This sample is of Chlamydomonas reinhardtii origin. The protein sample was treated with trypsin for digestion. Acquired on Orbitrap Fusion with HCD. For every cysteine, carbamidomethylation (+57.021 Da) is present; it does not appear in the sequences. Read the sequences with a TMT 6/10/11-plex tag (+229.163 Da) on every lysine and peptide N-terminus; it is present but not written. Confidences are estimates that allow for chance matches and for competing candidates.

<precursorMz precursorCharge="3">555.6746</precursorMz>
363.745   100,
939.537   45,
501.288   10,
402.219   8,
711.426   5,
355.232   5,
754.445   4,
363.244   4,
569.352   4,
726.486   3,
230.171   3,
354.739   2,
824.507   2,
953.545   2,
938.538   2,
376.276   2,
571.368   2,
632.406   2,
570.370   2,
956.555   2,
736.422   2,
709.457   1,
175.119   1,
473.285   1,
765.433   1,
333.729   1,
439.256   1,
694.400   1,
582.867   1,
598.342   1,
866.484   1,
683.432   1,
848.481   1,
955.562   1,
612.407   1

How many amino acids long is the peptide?
Number of residues: 11.

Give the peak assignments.
175.119 y1+ | 726.486 y4+ | 363.745 y4++ | 582.867 y8++ | 632.406 y9++ | 402.219 b2+ | 501.288 b3+ | 598.342 b4+ | 711.426 b5+ | 824.507 b6+ | 939.537 b7+ | 612.407 y3-NH3+ | 709.457 y4-NH3+ | 355.232 y4-NH3++ | 683.432 a5+ | 439.256 int PLID | 230.171 intact tag

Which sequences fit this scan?
  GDVPLIDPPKR	very high, 99%

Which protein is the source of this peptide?
Carboxypeptidase (CHLRE_06g279400v5, A8J1Y2), residues 43 to 53.

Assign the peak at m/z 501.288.
Ion b3+ is the peak at m/z 501.288: the first 3 residues (GDV), charge 1+.